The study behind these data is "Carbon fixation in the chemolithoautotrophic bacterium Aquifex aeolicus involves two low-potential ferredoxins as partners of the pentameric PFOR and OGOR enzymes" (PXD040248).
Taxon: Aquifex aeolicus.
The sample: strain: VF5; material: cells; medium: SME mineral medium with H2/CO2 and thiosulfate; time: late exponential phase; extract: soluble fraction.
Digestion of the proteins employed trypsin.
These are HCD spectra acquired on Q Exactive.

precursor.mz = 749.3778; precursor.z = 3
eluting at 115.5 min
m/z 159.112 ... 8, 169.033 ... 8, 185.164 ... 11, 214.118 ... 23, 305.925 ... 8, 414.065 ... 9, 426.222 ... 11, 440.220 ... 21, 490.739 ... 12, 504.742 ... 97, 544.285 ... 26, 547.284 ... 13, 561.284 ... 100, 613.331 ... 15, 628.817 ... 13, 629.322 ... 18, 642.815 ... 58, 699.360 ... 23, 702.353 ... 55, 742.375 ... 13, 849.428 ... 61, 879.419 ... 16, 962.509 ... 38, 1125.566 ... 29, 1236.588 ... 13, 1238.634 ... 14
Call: IRIDDEHELYLFGTPGQSR
Reliability: 99%
Not ruled out: none found
Calculated monoisotopic mass: 2245.1127 Da
Precursor mass error: -0.5 ppm
Backbone bonds with an ion: 9 of 18
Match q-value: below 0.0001
Observed mass: 2245.112 Da
Order not fixed by the main ion series: I1-D5, G13-T14, P15-R19
Fragment assignments: y5 544.29 | y7 702.35 | y8 849.43 | y9 962.51 | y10 1125.57 | b5 613.33 | b6 742.38 | b7 2+ 440.22 | b8 2+ 504.74 | b9 2+ 561.28 | b10 2+ 642.82 | b11 2+ 699.36